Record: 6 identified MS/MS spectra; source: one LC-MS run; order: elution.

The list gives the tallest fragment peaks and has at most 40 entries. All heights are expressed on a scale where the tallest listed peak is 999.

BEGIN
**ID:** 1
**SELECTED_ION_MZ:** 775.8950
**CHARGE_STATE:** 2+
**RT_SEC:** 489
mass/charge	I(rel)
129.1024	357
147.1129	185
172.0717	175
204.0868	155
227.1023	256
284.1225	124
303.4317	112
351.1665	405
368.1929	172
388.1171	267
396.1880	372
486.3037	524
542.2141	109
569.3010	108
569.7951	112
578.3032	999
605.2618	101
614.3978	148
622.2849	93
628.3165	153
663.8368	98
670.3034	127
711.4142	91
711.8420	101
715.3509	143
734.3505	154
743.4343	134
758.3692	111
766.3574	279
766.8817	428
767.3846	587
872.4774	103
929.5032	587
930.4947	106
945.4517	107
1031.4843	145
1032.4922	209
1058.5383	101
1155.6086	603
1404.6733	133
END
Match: (pyro)-QIGNPEGEEKPNKK 99%
Matched peaks:
  147.11 y1
  486.30 y4
  614.40 y5
  743.43 y6
  872.48 y7
  929.50 y8
  1058.54 y9
  1155.61 y10
  578.30 y10(2+)
  663.84 y12(2+)
  396.19 b4
  622.28 b6
  1404.67 b13
  129.10 y1-H2O
  569.30 y10-H2O(2+)
  569.80 y10-NH3(2+)
  605.26 b6-NH3
  368.19 a4
  766.88 precursor-H2O(2+)
  767.38 precursor-NH3(2+)
  172.07 internal-GN
  227.10 internal-PE
  284.12 internal-PEG
  670.30 internal-PEGEEK

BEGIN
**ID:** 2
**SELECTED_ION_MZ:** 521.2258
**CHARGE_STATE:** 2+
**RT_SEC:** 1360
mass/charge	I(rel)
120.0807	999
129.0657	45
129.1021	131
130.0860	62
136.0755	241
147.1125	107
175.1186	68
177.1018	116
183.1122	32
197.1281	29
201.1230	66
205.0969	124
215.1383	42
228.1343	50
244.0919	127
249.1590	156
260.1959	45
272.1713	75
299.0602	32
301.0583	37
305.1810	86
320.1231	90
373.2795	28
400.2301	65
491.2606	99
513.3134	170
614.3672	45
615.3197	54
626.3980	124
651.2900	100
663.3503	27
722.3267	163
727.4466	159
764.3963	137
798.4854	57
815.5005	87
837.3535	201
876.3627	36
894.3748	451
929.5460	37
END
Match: FGDAC(cam)WGTK 99%
Matched peaks:
  147.11 y1
  305.18 y3
  491.26 y4
  651.29 y5
  722.33 y6
  837.35 y7
  894.37 y8
  205.10 b2
  320.12 b3
  129.10 y1-H2O
  130.09 y1-NH3
  876.36 y8-H2O
  177.10 a2
  244.09 internal-GDA
  120.08 Imm-F

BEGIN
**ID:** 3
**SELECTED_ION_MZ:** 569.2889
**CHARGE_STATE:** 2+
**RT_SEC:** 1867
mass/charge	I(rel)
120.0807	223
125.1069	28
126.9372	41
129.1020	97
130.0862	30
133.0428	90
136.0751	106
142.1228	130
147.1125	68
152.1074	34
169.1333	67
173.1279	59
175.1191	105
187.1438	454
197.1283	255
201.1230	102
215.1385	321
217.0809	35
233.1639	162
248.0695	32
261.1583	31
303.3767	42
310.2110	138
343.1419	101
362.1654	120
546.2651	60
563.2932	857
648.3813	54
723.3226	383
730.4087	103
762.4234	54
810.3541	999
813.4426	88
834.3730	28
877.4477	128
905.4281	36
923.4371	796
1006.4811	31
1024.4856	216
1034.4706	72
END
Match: LTLSC(cam)PSGFR 99%
Matched peaks:
  175.12 y1
  563.29 y5
  723.32 y6
  362.17 y6(2+)
  810.35 y7
  923.44 y8
  1024.49 y9
  215.14 b2
  546.27 y5-NH3
  905.43 y8-H2O
  1006.48 y9-H2O
  197.13 b2-H2O
  310.21 b3-H2O
  187.14 a2
  173.13 internal-LS-CO
  201.12 internal-LS
  248.07 internal-SC(cam)
  120.08 Imm-F
  133.04 Imm-C(cam)

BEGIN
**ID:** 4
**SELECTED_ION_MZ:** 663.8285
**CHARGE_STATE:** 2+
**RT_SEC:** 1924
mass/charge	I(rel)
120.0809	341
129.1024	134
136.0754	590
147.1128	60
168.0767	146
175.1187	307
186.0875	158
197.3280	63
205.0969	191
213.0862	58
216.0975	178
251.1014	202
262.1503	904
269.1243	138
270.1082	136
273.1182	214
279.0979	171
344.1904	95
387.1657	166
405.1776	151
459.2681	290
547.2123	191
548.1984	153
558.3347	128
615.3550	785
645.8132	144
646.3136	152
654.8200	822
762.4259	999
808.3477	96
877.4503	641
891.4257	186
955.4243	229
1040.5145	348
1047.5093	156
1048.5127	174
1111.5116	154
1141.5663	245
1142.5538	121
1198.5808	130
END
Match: QGTYDFGVNAVR 99%
Matched peaks:
  175.12 y1
  459.27 y4
  558.33 y5
  615.36 y6
  762.43 y7
  877.45 y8
  1040.51 y9
  1141.57 y10
  1198.58 y11
  186.09 b2
  168.08 b2-H2O
  269.12 b3-H2O
  270.11 b3-NH3
  547.21 b5-H2O
  548.20 b5-NH3
  654.82 precursor-H2O(2+)
  205.10 internal-FG
  251.10 internal-YD-CO
  279.10 internal-YD
  120.08 Imm-F
  136.08 Imm-Y

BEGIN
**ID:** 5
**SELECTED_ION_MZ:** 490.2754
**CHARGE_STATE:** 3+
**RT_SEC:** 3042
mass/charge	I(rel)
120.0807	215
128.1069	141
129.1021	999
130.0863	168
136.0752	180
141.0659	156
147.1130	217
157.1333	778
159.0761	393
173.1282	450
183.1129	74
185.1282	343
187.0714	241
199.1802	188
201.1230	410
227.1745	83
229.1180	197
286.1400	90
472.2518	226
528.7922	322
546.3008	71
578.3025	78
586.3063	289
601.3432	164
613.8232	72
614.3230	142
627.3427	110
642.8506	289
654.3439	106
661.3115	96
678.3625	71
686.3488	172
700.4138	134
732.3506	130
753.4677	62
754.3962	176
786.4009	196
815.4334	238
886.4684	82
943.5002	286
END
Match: ALLDLGADVNRPSK 99%
Matched peaks:
  147.11 y1
  601.34 y5
  700.41 y6
  815.43 y7
  886.47 y8
  943.50 y9
  472.25 y9(2+)
  528.79 y10(2+)
  586.31 y11(2+)
  642.85 y12(2+)
  185.13 b2
  129.10 y1-H2O
  130.09 y1-NH3
  157.13 a2
  159.08 internal-AD-CO
  187.07 internal-AD
  199.18 internal-LL-CO
  201.12 internal-LD-CO
  227.17 internal-LL
  229.12 internal-LD
  286.14 internal-DLG

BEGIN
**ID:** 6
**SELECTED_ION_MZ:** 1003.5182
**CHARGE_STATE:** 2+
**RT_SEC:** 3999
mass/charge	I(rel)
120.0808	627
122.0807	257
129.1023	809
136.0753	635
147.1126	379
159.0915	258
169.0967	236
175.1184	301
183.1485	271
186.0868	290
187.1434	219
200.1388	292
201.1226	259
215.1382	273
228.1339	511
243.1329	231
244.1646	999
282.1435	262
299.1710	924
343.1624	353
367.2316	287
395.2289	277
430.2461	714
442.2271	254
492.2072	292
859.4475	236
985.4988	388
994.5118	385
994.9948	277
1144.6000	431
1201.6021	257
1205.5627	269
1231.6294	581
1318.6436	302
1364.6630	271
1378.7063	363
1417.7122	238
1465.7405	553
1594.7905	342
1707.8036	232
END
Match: QGILESFSGTETNVIWPK 99%
Matched peaks:
  147.11 y1
  244.16 y2
  430.25 y3
  1144.60 y10
  1231.63 y11
  1378.71 y12
  1465.74 y13
  1594.79 y14
  186.09 b2
  299.17 b3
  129.10 y1-H2O
  282.14 b3-NH3
  395.23 b4-NH3
  994.51 precursor-H2O(2+)
  994.99 precursor-NH3(2+)
  215.14 internal-LE-CO
  243.13 internal-LE
  120.08 Imm-F
  159.09 Imm-W

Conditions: Proteolytic enzyme: trypsin. MS2 fragmentation method: HCD.